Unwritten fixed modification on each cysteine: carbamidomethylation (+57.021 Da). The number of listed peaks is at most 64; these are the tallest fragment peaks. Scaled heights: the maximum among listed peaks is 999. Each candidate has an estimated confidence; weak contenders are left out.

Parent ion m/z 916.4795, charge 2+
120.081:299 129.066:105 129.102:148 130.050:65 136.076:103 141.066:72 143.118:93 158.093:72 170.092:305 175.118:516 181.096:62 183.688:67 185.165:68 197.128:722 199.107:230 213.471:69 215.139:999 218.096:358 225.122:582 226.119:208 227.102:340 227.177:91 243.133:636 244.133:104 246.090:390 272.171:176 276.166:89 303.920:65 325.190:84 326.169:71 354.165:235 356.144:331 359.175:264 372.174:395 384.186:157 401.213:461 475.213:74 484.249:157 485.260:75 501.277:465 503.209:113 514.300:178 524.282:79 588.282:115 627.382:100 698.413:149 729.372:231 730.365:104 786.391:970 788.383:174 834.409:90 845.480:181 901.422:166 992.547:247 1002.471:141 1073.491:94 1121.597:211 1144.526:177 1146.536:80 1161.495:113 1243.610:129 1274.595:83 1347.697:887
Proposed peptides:
- ELELPEEFFALLPER, almost certain
Chemical formula: C86H130N18O26
Precursor mass error: +2.2 ppm
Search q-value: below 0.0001
Taxon: Proteus mirabilis
Residues whose order the peaks leave open: E1-L2, P5-E6, P13-E14
Identified fragments:
mz,ion
120.081,F immonium
158.093,y1-NH3
175.118,y1
199.107,internal PE-CO
215.139,a2
225.122,b2-H2O
227.102,internal PE
227.177,internal LL
243.133,b2
354.165,b3-H2O
356.144,internal PEE
372.174,b3
384.186,y3-NH3
401.213,y3
485.260,b4
503.209,internal PEEF
514.300,y4
627.382,y5
698.413,y6
845.480,y7
992.547,y8
1121.597,y9
1347.697,y11

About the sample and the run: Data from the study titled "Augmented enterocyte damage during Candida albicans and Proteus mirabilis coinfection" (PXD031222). Species in the dataset: Candida albicans and Proteus mirabilis HI4320. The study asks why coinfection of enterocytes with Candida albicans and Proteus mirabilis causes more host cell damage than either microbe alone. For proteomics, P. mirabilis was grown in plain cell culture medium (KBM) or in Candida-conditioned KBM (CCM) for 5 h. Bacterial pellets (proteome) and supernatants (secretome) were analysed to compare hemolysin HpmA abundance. The sample: strain: HI4320; medium: KBM cell culture medium; treatment: none (unconditioned medium); time: 5 h. Digestion was done with trypsin. Measured on Q Exactive HF.